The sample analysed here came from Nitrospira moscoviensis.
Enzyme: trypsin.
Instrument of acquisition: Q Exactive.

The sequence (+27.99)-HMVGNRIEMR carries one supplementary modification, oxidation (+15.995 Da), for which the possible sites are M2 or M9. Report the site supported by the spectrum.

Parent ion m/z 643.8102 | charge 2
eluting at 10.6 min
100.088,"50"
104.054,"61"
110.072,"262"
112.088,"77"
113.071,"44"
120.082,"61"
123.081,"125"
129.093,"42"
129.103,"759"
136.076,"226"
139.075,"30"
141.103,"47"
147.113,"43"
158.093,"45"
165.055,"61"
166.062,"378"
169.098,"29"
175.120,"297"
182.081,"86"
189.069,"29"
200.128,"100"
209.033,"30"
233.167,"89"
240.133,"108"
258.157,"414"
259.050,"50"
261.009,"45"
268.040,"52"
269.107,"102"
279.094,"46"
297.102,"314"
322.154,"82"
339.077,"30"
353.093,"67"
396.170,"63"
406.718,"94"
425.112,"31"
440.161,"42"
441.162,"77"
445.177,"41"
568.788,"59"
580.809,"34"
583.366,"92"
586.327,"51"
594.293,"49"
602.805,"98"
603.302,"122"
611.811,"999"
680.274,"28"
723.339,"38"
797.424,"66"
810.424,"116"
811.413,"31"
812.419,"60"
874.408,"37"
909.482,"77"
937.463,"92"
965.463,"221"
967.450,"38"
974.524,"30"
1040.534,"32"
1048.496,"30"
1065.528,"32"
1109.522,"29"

Checked against b2 at 297.102, y2 at 322.154 and b8 at 965.463: M9 fits, no fit for M2. The residue carrying it is M9: (+27.99)-HMVGNRIEM(+15.99)R.

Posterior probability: 0.90
Peaks accounted for:
175.120  y1
322.154  y2
166.062  b1
297.102  b2
396.170  b3
723.339  b6
965.463  b8
158.093  y1-NH3
258.157  y2-CH4SO
279.094  b2-H2O
1048.496  b9-CH4SO
269.107  a2
937.463  a8
611.811  p-CH4SO^2
104.054  M immonium
110.072  H immonium
112.088  R-NH3 immonium